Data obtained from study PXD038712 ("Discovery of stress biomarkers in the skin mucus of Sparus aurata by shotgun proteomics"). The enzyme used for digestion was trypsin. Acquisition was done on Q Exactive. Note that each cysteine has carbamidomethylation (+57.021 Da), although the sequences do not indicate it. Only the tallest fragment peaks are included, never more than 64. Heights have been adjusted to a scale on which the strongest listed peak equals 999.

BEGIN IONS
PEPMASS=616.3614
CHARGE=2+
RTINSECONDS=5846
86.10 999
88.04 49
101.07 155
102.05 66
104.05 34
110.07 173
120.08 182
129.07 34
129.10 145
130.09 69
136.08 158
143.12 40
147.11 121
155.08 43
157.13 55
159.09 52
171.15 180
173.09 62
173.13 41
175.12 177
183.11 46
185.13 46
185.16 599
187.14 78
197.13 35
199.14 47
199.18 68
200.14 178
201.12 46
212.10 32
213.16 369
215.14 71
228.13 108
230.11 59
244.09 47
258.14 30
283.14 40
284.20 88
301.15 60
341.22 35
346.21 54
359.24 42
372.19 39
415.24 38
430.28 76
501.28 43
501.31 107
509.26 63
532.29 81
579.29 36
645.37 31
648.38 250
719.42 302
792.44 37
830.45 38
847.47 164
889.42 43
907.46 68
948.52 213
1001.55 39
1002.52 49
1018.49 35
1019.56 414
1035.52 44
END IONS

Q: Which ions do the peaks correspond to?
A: 175.12 = y1+ +R, 359.24 = y3+ +AL, 430.28 = y4+ +A, 501.31 = y5+ +A, 648.38 = y6+ +F, 719.42 = y7+ +A, 847.47 = y8+ +Q, 948.52 = y9+ +T, 1019.56 = y10+ +A, 213.16 = b2+ +VI, 284.20 = b3+ +A, 830.45 = y8-NH3+, 1001.55 = y10-H2O+, 501.28 = y10-H2O++, 185.16 = a2+, 155.08 = int(AT-H2O), 157.13 = int(IA-CO), 173.09 = int(AT), 185.13 = int(IA), 212.10 = int(TQ-H2O), 230.11 = int(TQ), 283.14 = int(ATQ-H2O), 301.15 = int(ATQ), 372.19 = int(ATQA), 86.10 = immonium L/I, 101.07 = immonium Q, 120.08 = immonium F

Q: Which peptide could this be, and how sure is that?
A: {"VIATQAFAAALR": "almost certain"}
Probably mixed in: VVQDFLWAQK (2+), giving 147.11 = y1+, 199.14 = b2+, 346.21 = y3+, 532.29 = y4+, 645.37 = y5+, 792.44 = y6+, 907.46 = y7+, 1035.52 = y8+